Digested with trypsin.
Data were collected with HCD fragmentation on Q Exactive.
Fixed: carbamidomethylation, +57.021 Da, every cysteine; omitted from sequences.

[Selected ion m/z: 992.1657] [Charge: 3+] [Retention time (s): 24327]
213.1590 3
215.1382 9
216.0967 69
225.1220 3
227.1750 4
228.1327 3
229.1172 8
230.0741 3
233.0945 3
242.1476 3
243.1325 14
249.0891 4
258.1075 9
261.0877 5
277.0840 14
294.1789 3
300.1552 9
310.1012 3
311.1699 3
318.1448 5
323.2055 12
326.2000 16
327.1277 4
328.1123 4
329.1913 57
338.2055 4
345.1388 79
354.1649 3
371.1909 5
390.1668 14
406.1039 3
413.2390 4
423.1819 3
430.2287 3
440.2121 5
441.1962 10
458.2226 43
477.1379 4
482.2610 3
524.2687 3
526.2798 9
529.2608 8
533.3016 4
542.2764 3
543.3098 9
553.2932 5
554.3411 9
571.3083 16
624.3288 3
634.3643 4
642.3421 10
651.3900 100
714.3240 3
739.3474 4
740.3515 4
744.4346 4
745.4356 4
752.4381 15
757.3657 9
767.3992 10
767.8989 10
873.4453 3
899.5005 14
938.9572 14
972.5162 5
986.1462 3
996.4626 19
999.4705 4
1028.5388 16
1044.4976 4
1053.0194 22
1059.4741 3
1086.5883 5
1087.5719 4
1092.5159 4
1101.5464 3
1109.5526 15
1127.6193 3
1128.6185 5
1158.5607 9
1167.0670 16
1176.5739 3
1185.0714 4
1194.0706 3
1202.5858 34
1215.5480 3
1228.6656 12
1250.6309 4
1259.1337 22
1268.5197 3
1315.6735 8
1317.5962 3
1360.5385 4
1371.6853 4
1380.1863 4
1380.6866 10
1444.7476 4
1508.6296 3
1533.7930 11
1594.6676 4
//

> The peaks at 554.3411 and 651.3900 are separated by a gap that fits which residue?
Observed 97.0489, residue mass 97.0528, matched to proline (P).

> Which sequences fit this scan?
SQELLADIIDNNDGTFTVEFTPPKPGR
Confidence: 0.99
Runners-up: none

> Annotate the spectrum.
- int EL-CO, 215.14
- b2, 216.10
- int EL-H2O, 225.12
- int LL, 227.18
- int DI, 229.12
- int DN, 230.07
- int EL, 243.13
- int QE, 258.11
- int LAD, 300.16
- int PPK, 323.21
- y6^2, 326.20
- b3-H2O, 327.13
- b3-NH3, 328.11
- y3, 329.19
- b3, 345.14
- int QEL, 371.19
- int LLAD, 413.24
- a4, 430.23
- b4-H2O, 440.21
- b4-NH3, 441.20
- b4, 458.22
- a5, 543.31
- b5-H2O, 553.29
- y5, 554.34
- b5, 571.31
- b6-H2O, 624.33
- y6-NH3, 634.36
- b6, 642.34
- y6, 651.39
- b7-H2O, 739.35
- b7-NH3, 740.35
- y7, 752.44
- b7, 757.37
- y14^2, 767.40
- y14^2 M+1, 767.90
- y8, 899.50
- y17^2, 938.96
- precursor-H2O^3, 986.15
- y18^2, 996.46
- y9, 1028.54
- y19-NH3^2, 1044.50
- y19^2, 1053.02
- y20^2, 1109.55
- y10, 1127.62
- y10 M+1, 1128.62
- y21-NH3^2, 1158.56
- y21^2, 1167.07
- y22-NH3^2, 1194.07
- y22^2, 1202.59
- y11, 1228.67
- y23-NH3^2, 1250.63
- y23^2, 1259.13
- y24^2, 1315.67
- y25-NH3^2, 1371.69
- y25^2, 1380.19
- y25^2 M+1, 1380.69
- y14, 1533.79

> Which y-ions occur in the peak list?
y3, y5, y6, y7, y8, y9, y10, y11, y14, y17, y18, y19, y20, y21, y22, y23, y24 and y25.

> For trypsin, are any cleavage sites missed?
Zero.